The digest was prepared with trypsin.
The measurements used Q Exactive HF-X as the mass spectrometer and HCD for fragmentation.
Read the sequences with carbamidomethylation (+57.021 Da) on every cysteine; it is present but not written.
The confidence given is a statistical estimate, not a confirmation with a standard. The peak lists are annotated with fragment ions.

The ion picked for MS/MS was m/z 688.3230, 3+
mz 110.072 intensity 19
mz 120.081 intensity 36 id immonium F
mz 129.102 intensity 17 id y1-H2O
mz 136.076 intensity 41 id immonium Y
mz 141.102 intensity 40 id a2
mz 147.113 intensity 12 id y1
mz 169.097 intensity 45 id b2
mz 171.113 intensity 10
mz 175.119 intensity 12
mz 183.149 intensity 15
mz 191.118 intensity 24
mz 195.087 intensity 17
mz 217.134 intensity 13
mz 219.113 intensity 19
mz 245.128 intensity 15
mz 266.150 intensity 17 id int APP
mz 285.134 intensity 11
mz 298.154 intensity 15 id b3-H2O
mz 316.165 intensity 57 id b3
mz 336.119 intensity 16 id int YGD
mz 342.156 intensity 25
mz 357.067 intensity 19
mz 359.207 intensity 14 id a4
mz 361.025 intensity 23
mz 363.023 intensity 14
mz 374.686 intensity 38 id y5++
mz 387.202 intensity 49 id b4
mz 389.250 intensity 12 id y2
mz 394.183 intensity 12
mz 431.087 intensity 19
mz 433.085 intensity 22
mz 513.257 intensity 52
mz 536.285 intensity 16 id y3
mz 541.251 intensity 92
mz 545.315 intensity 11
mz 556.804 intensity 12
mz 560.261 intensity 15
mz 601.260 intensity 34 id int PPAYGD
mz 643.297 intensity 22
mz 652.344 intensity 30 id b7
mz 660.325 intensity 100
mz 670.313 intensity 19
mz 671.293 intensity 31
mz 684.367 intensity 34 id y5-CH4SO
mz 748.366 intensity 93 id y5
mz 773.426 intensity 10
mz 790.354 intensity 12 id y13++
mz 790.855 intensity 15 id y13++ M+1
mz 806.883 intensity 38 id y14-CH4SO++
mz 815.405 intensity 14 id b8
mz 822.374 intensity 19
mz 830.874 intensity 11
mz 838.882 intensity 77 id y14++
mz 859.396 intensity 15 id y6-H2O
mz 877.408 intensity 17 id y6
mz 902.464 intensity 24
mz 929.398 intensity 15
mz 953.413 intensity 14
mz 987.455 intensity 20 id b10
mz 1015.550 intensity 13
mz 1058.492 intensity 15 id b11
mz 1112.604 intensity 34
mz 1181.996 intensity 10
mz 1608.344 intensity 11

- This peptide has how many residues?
  The peptide is 18 residues long.

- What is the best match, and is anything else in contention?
  APFAPPAYGDAQEPDM(ox)K(gg)K
P(correct): 99%

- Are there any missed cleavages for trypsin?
  Missed sites: 0.